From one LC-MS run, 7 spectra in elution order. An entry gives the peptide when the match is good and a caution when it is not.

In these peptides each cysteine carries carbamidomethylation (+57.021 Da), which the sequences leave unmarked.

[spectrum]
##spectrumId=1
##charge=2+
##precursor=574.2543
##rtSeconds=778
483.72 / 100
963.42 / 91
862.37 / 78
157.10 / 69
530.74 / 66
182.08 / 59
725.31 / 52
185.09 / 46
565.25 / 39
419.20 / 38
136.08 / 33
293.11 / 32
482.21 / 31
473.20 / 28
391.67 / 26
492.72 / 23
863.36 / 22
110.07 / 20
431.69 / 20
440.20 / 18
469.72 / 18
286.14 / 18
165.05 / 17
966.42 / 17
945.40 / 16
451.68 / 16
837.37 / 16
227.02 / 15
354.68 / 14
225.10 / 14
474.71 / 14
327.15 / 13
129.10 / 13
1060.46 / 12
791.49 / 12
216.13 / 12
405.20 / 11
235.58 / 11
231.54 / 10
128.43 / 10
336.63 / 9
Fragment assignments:
y1 +Y: 182.08
y5: 725.31
y6 +H: 862.37
y6^2: 431.69
y7 +T: 963.42
y7^2: 482.21
y8 +P: 1060.46
y8^2: 530.74
b2 +SP: 185.09
b3 +T: 286.14
b6^2 +HRE: 354.68
b7 +E: 837.37
b7^2: 419.20
b8 +E: 966.42
b8^2: 483.72
y2-H2O: 293.11
y7-H2O: 945.40
y7-H2O^2: 473.20
b8-H2O^2: 474.71
a2: 157.10
p-H2O^2: 565.25
H immonium: 110.07
Y immonium: 136.08
Possible peptides: {"SPTHREEEY": 0.98}
Chemical formula: C48H70N14O19
Order taken from the database: R5-E6

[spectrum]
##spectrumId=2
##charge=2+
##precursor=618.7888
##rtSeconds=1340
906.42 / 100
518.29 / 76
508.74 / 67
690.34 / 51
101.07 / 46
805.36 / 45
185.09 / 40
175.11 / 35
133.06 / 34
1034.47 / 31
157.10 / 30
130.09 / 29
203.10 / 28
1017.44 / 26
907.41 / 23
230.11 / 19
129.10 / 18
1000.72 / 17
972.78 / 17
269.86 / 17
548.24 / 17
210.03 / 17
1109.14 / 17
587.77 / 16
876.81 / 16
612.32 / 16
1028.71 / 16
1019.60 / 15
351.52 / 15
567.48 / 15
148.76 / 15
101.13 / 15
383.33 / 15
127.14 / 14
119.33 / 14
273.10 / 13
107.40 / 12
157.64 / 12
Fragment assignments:
y4: 518.29
y6 +GD: 690.34
y7 +D: 805.36
y8 +T: 906.42
y9 +Q: 1034.47
b2 +TT: 203.10
y9-NH3: 1017.44
y9-H2O^2: 508.74
b2-H2O: 185.09
a2: 175.11
internal-TQ: 230.11
Q immonium: 101.07
Possible peptides: {"TTQTDGDTREL": 0.99}
Chemical formula: C48H81N15O23
Order taken from the database: G6-D7, T8-L11

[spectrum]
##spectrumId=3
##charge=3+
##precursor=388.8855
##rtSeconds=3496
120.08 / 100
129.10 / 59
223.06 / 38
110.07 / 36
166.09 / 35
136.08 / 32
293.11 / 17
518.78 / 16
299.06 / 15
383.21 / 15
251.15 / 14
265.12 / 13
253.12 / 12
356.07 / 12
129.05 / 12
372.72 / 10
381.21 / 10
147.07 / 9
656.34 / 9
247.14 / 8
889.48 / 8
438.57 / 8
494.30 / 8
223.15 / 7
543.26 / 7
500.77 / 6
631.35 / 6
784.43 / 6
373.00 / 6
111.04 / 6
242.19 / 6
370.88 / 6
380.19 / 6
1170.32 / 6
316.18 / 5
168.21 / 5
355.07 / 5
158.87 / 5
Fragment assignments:
y1 +F: 166.09
y2 +S: 253.12
y3 +K: 381.21
y4 +L: 494.30
y5 +H: 631.35
y5^2: 316.18
y6^2 +L: 372.72
y8^2 +YE: 518.78
b6: 784.43
p-NH3^3: 383.21
internal-LH-CO: 223.15
internal-LK: 242.19
internal-LH: 251.15
internal-YE-CO: 265.12
internal-YE: 293.11
internal-ELH: 380.19
internal-YELH: 543.26
H immonium: 110.07
F immonium: 120.08
Y immonium: 136.08
Possible peptides: {"KYELHLKSF": 0.99}
Chemical formula: C56H85N13O14
Order taken from the database: Y2-E3

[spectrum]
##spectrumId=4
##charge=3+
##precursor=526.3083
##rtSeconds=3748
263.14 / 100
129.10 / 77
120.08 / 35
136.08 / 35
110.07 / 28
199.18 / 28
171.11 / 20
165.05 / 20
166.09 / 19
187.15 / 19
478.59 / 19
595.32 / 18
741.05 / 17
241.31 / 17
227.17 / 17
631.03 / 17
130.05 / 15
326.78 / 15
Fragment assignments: none made
Possible peptides: no reliable match

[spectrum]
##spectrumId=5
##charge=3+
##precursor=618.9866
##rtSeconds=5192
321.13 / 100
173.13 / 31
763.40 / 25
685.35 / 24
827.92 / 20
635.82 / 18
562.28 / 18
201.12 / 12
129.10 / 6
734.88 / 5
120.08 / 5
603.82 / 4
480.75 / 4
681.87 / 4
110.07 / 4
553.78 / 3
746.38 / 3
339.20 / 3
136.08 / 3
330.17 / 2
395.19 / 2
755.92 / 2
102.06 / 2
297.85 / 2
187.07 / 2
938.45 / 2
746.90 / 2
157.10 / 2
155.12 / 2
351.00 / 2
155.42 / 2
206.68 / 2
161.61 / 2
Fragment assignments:
y9^2: 562.28
y10^2 +F: 635.82
y11^2 +V: 685.35
y12^2 +V: 734.88
y13^2 +G: 763.40
y14^2 +E: 827.92
b2 +SL: 201.12
b3 +E: 330.17
y9-NH3^2: 553.78
a2: 173.13
internal-GV-CO: 129.10
internal-GV: 157.10
internal-EG: 187.07
E immonium: 102.06
F immonium: 120.08
Y immonium: 136.08
Possible peptides: {"SLEGVVFPYQPSRGRY": 0.90}
Chemical formula: C85H127N23O24
Order taken from the database: S1-L2, P8-Y16

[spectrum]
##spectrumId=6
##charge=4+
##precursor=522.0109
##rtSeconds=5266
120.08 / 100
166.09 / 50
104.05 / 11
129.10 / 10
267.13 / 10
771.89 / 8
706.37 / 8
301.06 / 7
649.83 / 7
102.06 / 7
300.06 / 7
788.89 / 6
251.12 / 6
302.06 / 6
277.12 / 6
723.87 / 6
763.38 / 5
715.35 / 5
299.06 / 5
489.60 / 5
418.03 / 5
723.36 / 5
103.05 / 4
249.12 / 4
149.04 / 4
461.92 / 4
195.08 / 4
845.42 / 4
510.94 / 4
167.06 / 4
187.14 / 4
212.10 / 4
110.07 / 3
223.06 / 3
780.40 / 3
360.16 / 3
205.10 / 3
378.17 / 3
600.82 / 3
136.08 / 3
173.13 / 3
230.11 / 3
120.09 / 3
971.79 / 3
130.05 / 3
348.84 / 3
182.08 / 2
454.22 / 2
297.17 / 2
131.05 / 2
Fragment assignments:
y1 +F: 166.09
y2 +T: 267.13
b2 +NP: 212.10
b11^2: 649.83
b12^2 +I: 706.37
b13^2 +M: 771.89
b14^2 +F: 845.42
y2-H2O: 249.12
y3-H2O: 378.17
b2-NH3: 195.08
b13-NH3^2: 763.38
internal-TQ: 230.11
internal-FE: 277.12
E immonium: 102.06
M immonium: 104.05
F immonium: 120.08
Possible peptides: {"NPKANREKMTQIMFETF": 0.90}
Chemical formula: C91H145N25O27S2
Order taken from the database: N1-P2, K3-Q11

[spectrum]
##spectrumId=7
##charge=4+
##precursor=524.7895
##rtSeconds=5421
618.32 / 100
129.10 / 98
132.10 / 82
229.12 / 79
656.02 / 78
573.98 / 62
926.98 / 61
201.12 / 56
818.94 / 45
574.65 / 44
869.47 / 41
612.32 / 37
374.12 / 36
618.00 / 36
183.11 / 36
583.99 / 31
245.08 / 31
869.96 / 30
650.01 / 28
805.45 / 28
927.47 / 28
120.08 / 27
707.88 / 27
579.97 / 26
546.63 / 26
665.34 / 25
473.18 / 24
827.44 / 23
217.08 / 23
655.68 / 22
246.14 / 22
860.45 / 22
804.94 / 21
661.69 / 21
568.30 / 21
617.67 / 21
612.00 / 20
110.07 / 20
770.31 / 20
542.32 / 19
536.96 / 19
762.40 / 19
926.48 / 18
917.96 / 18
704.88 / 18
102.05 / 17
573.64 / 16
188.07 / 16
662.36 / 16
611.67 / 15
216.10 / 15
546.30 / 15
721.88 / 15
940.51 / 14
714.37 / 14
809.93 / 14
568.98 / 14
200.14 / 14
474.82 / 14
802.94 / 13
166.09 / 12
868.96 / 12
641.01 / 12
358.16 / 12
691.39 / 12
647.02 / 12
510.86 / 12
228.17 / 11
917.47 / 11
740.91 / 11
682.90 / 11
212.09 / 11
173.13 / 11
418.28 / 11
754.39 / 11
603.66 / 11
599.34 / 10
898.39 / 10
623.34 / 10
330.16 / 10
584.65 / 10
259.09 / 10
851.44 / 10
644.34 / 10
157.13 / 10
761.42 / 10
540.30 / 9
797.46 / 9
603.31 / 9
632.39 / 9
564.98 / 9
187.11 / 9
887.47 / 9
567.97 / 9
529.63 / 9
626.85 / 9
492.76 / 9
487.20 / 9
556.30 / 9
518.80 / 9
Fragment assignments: none made
Possible peptides: none found

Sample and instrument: This sample is of Homo sapiens origin. Conditions of this sample: material: prefrontal cortex, sarkosyl-insoluble filament extract; clinical group: FTLD-TDP type C; extract: sarkosyl-insoluble, chymotrypsin digest; fraction: 5. Proteolytic enzyme: chymotrypsin. Which instrument and fragmentation? Q Exactive Plus and HCD.